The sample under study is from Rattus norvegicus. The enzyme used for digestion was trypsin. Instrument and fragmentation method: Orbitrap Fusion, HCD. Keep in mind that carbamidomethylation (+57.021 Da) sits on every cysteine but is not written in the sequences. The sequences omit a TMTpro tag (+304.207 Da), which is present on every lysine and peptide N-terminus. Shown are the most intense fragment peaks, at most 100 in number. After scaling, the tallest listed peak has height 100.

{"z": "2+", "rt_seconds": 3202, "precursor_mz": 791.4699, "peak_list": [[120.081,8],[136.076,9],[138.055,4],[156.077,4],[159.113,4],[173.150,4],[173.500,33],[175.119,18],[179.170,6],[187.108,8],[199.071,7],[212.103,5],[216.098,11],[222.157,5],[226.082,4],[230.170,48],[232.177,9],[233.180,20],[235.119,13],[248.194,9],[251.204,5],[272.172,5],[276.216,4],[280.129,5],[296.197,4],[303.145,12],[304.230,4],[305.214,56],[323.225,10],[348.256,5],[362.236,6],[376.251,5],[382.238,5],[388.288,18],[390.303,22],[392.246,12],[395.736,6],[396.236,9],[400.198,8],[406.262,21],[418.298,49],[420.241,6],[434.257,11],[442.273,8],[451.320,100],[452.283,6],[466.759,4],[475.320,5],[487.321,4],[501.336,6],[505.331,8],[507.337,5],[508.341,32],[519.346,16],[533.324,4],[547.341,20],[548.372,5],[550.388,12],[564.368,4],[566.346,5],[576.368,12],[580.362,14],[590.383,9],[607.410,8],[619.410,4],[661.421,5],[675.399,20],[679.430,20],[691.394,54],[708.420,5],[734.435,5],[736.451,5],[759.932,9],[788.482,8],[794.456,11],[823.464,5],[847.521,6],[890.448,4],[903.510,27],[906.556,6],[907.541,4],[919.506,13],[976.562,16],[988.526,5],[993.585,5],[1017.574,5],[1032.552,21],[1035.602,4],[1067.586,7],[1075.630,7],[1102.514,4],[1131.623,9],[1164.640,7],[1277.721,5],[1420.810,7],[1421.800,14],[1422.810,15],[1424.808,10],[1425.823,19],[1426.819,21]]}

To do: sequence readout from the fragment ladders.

From precursor m/z 791.4699 and charge 2+, the neutral mass comes to 1580.925 Da.

y series, C-terminal end first, starting from the mass of water plus a proton (19.018):
y1 451.320: +432.302 = K(+304.21)
y2 550.388: +99.068 = V
y3 679.430: +129.042 = E
y4 794.456: +115.026 = D
y5 907.541: +113.085 = L/I
y6 1035.602: +128.061 = Q
y7 1164.640: +129.038 = E
Last y -> MH+ (whole peptide): 417.29 = L/I with the terminal +304.21

From the N-terminus, the b series, with one proton (1.007) as its origin:
b1 418.298: +417.291 = L/I with the terminal +304.21
b2 547.341: +129.043 = E
b3 675.399: +128.058 = Q
b4 788.482: +113.083 = L/I
b5 903.510: +115.028 = D
b6 1032.552: +129.042 = E
b7 1131.623: +99.071 = V
Last b ion to MH+ minus water: 432.30 = K(+304.21)

The spectrum is assigned to IEQLDEVK, calculated mass 1580.927 Da. The masses do not tell L from I, so that choice is not read from the ladders.

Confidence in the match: secure, 99%
Ion assignments: 451.320 is y1, 550.388 is y2, 679.430 is y3, 794.456 is y4, 907.541 is y5, 1035.602 is y6, 1164.640 is y7, 418.298 is b1, 547.341 is b2, 675.399 is b3, 788.482 is b4, 903.510 is b5, 1032.552 is b6, 1131.623 is b7, 661.421 is y3-H2O, 390.303 is a1, 519.346 is a2, 305.214 is whole tag
Probably co-isolated: SLADVESQVSVQNQEK/3 at m/z 790.43, with 505.331 is b2, 576.368 is b3, 580.362 is y2, 691.394 is b4, 708.420 is y3, 919.506 is b6